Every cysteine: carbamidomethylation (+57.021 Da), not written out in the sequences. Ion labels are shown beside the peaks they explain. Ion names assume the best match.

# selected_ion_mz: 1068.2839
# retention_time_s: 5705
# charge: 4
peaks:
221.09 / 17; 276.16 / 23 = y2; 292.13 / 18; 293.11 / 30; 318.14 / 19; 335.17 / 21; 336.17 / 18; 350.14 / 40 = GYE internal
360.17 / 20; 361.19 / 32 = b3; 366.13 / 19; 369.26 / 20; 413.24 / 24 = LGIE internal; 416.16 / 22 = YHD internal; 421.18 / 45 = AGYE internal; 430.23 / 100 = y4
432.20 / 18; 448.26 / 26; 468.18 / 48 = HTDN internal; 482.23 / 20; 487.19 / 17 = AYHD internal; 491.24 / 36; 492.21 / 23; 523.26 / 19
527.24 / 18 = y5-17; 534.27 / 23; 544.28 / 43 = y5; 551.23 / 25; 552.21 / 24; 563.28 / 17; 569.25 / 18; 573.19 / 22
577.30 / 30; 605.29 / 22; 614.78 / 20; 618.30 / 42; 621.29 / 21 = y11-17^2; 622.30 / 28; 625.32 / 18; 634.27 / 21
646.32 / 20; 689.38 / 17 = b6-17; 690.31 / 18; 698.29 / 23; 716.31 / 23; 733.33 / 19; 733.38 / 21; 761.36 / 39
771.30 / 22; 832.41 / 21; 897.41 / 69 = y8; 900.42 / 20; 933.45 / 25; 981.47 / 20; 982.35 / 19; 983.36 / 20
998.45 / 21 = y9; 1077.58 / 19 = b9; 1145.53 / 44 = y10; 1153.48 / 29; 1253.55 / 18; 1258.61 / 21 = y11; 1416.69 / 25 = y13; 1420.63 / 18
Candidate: MKTVVFAYHDMGCLGIEALLAAGYEISAIFTHTDNPGEK (60%); or other (40%)
Observed mass: 4269.106 Da

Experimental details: Digestion was done with trypsin.